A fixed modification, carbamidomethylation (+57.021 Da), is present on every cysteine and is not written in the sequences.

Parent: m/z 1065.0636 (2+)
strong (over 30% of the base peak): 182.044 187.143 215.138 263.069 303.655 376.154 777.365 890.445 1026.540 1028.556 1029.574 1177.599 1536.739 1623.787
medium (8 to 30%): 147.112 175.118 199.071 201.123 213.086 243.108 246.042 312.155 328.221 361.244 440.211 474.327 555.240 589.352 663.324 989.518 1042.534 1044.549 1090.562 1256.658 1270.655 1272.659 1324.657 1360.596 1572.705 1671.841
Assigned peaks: no ion series assigned
Possible identities: unidentified
Precursor neutral mass: 2128.113 Da

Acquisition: Species listed for the study: Caenorhabditis elegans and Homo sapiens. Digest: trypsin. The fragmentation method was HCD, and the measurements were made on Q Exactive HF.